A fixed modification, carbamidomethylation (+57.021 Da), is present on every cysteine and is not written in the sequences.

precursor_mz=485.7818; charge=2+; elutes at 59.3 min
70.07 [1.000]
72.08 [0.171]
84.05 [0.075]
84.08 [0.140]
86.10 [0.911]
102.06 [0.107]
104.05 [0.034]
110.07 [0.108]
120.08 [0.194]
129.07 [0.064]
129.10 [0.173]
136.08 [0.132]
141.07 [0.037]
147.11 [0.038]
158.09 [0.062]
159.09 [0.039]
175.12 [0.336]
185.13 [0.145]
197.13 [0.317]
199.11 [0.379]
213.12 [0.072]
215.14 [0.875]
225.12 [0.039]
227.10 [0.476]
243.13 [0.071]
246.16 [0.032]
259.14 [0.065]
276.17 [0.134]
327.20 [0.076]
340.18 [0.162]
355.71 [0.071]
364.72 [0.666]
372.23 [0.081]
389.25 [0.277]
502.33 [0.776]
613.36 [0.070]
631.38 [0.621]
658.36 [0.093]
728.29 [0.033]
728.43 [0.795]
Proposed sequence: ELPELLTR
Probability: 0.99
Modified residues: none
Elemental formula: C43H75N11O14
Monoisotopic mass: 969.5495 Da
Intensity explained: 80%
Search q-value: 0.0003
Source protein: ALIX V-shaped domain-containing protein (DPMN_056792, A0A9D4HTJ0)
Neutral mass: 969.549 Da
Peak labels:
70.07,P immonium
84.05,E-18 immonium
86.10,L/I immonium
102.06,a1
158.09,y1-17
175.12,y1
199.11,internal PE-28
215.14,a2
225.12,b2-18
227.10,internal PE
243.13,b2
259.14,y2-17
276.17,y2
340.18,b3
355.71,y6-18(2+)
364.72,y6(2+)
389.25,y3
502.33,y4
613.36,y5-18
631.38,y5
728.43,y6

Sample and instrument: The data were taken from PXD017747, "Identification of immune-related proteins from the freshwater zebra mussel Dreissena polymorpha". Species sampled: Dreissena polymorpha. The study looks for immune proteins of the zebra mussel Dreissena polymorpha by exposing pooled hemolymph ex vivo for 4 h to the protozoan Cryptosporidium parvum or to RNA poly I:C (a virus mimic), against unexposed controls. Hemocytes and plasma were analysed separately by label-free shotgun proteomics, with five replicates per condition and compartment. Digest: trypsin. Recorded on Q Exactive HF.